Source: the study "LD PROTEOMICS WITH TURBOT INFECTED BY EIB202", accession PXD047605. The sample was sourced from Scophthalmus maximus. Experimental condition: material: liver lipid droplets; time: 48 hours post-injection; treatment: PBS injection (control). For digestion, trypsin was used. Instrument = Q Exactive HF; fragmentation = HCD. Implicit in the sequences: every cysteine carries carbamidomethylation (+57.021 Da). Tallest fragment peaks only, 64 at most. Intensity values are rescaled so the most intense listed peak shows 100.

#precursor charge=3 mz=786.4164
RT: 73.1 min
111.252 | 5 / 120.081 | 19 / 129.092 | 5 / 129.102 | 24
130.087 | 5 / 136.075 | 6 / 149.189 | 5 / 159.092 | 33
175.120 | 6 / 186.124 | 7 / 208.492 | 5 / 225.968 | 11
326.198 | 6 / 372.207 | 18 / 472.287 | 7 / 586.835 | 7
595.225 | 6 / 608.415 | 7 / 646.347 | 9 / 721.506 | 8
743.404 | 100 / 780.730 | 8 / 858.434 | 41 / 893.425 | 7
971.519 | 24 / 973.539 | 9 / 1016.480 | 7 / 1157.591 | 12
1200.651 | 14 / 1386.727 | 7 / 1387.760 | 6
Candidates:
1. LGKPVLLDCGFWLDPSSPLSR (high)
Modified residues: only the fixed ones
Precursor mass error: +1.0 ppm
Explained intensity: 72%
Backbone bonds with an ion: 9 of 20
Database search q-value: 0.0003
Precursor neutral mass: 2356.227 Da
Fragment annotation:
| m/z | ion |
|---|---|
| 175.120 | y1 |
| 472.287 | y4 |
| 646.347 | y6 |
| 743.404 | y7 |
| 372.207 | y7++ |
| 858.434 | y8 |
| 971.519 | y9 |
| 1157.591 | y10 |
| 608.415 | b6 |
| 721.506 | b7 |
| 1200.651 | b11 |
| 1386.727 | b12 |
| 186.124 | int(GK) |
| 120.081 | F immonium |
| 159.092 | W immonium |